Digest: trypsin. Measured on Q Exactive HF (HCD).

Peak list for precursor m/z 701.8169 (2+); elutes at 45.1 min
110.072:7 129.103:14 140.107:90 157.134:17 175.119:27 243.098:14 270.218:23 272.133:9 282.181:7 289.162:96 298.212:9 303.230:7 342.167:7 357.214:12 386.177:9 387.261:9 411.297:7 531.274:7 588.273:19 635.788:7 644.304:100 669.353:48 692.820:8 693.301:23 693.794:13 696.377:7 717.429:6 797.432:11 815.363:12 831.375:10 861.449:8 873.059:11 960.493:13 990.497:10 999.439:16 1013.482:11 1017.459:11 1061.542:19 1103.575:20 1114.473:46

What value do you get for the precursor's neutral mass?
A neutral mass of 1401.619 Da follows from (m/z − 1.00728) × 2.

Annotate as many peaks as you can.
175.119 [y1 +R], 289.162 [y2 +N], 588.273 [y5 +PSD], 831.375 [y7 +GW], 1017.459 [y8 +W], 644.304 [y10++ +NR], 386.177 [b3 +DNR], 815.363 [b6 +WGW], 999.439 [b8 +PS], 1114.473 [b9 +D], 272.133 [y2-NH3], 635.788 [y10-NH3++], 693.301 [precursor-NH3++]

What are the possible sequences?
#1 DNRWGWPSDNR	0.99

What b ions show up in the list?
b3, b6, b8 and b9.

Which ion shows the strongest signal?
The m/z 644.304 peak is y10++, meaning the last 10 residues (NRWGWPSDNR), charge 2+.